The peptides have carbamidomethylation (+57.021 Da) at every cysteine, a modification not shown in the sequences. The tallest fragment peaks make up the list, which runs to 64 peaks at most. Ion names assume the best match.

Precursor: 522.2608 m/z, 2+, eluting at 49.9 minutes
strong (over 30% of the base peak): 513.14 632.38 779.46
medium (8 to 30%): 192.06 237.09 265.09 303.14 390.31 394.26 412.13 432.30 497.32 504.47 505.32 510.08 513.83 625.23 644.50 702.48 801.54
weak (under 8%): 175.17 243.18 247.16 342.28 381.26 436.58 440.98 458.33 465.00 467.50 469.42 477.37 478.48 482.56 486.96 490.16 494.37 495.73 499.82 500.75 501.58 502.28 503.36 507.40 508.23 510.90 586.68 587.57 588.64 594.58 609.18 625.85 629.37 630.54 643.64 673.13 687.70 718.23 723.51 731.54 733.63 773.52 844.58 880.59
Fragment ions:
m/z 175.17: y1
m/z 303.14: y2
m/z 432.30: y3
m/z 632.38: y5
m/z 779.46: y6
m/z 390.31: y6(2+)
m/z 265.09: b2
m/z 412.13: b3
m/z 502.28: y4-NH3
m/z 247.16: b2-H2O
m/z 394.26: b3-H2O
m/z 237.09: a2
m/z 497.32: a4
m/z 513.14: p-H2O(2+)
Call: YTFLSEQR - firm
PTMs: none
Theoretical neutral mass: 1042.5084 Da
Bonds covered: 5 of 7
Source protein: Chromosome partition protein Smc (smc, A0A0H3K892)
Residues: 1001-1008
Observed mass: 1042.507 Da
Residues whose order the peaks leave open: Y1-T2, L4-S5

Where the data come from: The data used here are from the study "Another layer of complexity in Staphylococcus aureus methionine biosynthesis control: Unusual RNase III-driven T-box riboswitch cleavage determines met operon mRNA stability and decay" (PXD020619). Sample species: Staphylococcus aureus subsp. aureus str. Newman. Recorded for this sample: strain: Newman; material: cells; medium: chemically defined medium without methionine; treatment: methionine addition after methionine deprivation; dose: 10 mM methionine; time: 240 min after methionine addition; method: Orbitrap Elite, label-free. Proteins were digested with trypsin. Peptides were fragmented with CID. The fragment scans are low resolution (about ±0.5 m/z).